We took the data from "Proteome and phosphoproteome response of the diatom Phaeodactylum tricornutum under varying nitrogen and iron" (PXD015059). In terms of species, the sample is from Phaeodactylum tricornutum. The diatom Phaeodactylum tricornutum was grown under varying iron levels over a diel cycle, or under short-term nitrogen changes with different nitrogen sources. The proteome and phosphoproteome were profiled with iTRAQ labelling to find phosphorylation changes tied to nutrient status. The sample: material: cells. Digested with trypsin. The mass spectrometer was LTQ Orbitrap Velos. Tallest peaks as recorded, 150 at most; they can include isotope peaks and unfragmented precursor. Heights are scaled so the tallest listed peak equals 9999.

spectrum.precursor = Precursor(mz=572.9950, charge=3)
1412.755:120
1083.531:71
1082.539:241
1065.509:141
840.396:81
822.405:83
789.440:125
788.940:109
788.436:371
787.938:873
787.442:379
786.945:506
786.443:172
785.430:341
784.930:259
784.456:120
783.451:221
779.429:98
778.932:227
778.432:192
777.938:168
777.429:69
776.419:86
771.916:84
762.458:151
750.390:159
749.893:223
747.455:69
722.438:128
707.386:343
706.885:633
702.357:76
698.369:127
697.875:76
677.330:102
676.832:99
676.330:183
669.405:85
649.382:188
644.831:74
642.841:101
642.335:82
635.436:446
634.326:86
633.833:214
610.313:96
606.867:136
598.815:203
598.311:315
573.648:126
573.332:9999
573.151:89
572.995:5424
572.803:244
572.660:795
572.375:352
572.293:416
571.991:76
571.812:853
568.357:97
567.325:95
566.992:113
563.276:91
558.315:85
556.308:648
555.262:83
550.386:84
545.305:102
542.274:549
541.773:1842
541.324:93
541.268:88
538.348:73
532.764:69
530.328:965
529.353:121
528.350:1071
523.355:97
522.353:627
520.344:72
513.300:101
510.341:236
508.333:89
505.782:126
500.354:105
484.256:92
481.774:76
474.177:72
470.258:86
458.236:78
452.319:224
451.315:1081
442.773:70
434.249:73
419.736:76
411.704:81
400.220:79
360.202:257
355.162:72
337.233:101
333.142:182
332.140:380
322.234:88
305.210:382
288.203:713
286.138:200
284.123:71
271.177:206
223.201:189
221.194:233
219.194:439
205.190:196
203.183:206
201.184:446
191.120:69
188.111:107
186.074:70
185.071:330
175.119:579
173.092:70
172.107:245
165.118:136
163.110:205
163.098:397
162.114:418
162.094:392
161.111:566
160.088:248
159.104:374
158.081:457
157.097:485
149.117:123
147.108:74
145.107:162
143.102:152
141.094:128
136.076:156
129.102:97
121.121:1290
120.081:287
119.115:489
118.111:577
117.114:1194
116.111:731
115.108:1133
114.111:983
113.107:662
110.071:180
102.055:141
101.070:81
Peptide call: [+304.2054]-REEFTDLAK[+304.2054]
Reliability: 95%
Modified residues: an iTRAQ 8-plex tag on the N-terminus and an iTRAQ 8-plex tag on K9
Chemical formula: C62[13C]14H125N19[15N]2O23
Calculated mass: 1715.9668 Da
Share of listed intensity explained: 53%
Backbone bonds with an ion: 5 of 8
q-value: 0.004
Protein's organism: Phaeodactylum tricornutum
Neutral mass: 1715.963 Da
Residues the ladder does not order: R1-E3, F4-T5
Identified fragments: 102.06 immonium E | 113.11 reporter | 114.11 reporter | 115.11 reporter | 116.11 reporter | 117.11 reporter | 118.11 reporter | 119.12 reporter | 121.12 reporter | 305.21 whole tag | 360.20 b3²⁺ | 451.32 y1 | 452.32 y1+i | 484.26 b5²⁺ | 522.35 y2 | 523.36 y2+i | 532.76 b6-H2O²⁺ | 541.77 b6²⁺ | 542.27 b6²⁺+i | 566.99 precursor-H2O³⁺ | 567.33 precursor-H2O³⁺+i | 573.00 precursor³⁺ | 573.33 precursor³⁺+i | 598.31 b7²⁺ | 598.82 b7²⁺+i | 633.83 b8²⁺ | 635.44 y3 | 1065.51 b6-NH3 | 1082.54 b6